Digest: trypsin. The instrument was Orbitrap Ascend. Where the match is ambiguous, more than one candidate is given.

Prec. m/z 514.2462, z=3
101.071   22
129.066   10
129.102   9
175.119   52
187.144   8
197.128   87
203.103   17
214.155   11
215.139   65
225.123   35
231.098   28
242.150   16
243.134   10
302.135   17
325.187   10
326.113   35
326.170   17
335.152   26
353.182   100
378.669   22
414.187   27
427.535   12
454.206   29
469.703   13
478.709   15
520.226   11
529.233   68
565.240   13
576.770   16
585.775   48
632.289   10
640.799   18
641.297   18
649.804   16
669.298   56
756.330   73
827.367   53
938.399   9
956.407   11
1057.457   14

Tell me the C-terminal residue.
Arginine, written R.

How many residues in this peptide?
The peptide is 13 residues long.

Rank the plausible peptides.
ELQLTEASSQKC[Trioxidation]R (fairly confident, 90%)

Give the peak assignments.
immonium Q 101.071; y1 175.119; internal TE-CO 203.103; internal LQ-CO 214.155; a2 215.139; b2-H2O 225.123; internal TE 231.098; internal LQ 242.150; b2 243.134; internal TEA 302.135; y2 326.113; y5++ 335.152; b3-H2O 353.182; y6++ 378.669; y7++ 414.187; y3 454.206; y8-H2O++ 469.703; y8++ 478.709; y9-H2O++ 520.226; y9++ 529.233; y4-NH3 565.240; y10-H2O++ 576.770; y10++ 585.775; y11-H2O++ 640.799; y11-NH3++ 641.297; y11++ 649.804; y5 669.298; y6 756.330; y7 827.367; y8-H2O 938.399; y8 956.407; y9 1057.457